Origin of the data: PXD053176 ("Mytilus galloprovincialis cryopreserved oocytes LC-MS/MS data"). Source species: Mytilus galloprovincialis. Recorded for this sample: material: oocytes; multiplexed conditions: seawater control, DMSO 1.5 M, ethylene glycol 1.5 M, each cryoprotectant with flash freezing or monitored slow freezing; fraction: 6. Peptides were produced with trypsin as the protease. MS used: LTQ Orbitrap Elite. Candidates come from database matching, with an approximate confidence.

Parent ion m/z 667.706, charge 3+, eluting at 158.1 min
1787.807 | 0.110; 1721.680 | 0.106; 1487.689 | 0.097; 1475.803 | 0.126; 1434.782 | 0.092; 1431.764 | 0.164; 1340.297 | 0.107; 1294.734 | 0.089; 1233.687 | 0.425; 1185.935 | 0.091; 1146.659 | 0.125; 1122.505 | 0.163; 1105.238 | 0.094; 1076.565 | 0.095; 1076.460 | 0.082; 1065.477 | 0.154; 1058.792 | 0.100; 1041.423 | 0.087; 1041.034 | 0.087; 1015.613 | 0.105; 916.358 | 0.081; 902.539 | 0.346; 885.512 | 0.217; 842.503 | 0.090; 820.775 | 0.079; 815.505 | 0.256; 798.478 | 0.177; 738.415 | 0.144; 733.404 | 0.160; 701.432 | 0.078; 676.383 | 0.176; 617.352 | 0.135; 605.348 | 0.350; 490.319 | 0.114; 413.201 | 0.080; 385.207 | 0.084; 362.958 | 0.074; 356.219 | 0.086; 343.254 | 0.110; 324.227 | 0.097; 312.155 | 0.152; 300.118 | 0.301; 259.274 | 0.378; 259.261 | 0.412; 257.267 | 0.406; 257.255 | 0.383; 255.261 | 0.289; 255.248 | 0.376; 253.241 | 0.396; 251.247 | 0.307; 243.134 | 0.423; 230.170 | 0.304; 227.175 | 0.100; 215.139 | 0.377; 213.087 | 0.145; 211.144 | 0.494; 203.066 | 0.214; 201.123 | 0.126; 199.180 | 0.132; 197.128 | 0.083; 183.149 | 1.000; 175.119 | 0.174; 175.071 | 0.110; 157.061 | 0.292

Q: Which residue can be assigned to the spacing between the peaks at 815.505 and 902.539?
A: The gap is 87.034, which matches serine (S), residue mass 87.032.

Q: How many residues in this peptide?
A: 15 residues long.

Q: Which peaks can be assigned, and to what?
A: 175.119 (y(1) +R); 815.505 (y(4) +PWK(tmt)); 902.539 (y(5) +S); 1015.613 (y(6) +I); 1146.659 (y(7) +M); 1233.687 (y(8) +S); 617.352 (y(8)++); 1475.803 (y(10) +EI); 738.415 (y(10)++); 203.066 (b(2) +SD); 300.118 (b(3) +P); 413.201 (b(4) +L); 701.432 (y(3)-NH3); 798.478 (y(4)-NH3); 885.512 (y(5)-NH3); 842.503 (y(12)-H2O++); 175.071 (a(2)); 385.207 (a(4)); 324.227 (internal PLL); 356.219 (internal LLE); 230.170 (tag ion)

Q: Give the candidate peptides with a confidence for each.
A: SDPLLEISMISPWK(tmt)R [firm]

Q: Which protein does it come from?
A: Vitellogenin domain-containing protein (MGAL_10B076141, A0A8B6HLJ4), residues 1023 to 1037 (not unique: other genes encoding it, 1).

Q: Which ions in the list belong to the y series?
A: y1, y4, y5, y6, y7, y8 and y10.

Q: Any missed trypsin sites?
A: 1 skipped, after K14.